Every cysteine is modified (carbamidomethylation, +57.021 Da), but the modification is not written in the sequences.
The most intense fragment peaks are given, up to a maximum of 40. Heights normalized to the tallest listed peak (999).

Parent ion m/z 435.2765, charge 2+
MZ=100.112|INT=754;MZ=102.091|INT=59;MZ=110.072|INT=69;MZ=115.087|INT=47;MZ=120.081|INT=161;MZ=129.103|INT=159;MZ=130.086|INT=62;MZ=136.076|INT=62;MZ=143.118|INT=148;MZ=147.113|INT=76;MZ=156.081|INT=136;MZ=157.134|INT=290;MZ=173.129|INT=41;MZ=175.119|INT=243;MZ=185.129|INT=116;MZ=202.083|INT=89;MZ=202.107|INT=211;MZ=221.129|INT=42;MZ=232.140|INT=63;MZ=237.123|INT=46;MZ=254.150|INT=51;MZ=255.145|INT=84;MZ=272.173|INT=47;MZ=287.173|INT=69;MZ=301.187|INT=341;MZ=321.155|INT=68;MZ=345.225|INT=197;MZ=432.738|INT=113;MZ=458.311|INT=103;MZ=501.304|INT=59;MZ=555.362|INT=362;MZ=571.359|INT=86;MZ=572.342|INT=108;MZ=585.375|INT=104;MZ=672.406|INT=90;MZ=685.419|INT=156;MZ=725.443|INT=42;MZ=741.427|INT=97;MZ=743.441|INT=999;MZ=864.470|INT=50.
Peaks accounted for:
y1	147.113
y3	301.187
y5	501.304
y6	572.342
y7	685.419
b2	185.129
y1-H2O	129.103
y1-NH3	130.086
a2	157.134
Proposed sequence: AILASLPGK [high, 99%]
PTMs: none; Molecular formula: C40H72N10O11; Error: +0.3 ppm; Bond coverage: 5 of 8; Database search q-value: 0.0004; From protein: General secretion pathway protein A (VC_2445, Q9KPC7); Position in protein: 62-70; Organism: Vibrio cholerae; Residues whose order the peaks leave open: A1-I2, S5-L6, P7-G8

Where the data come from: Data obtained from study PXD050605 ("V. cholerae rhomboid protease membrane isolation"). Sample: Vibrio cholerae O1 biovar El Tor str. N16961. The sample: strain: N16961; material: membrane fraction; fraction: gel band 10. Digestion: trypsin. Instrument: Orbitrap Fusion Lumos.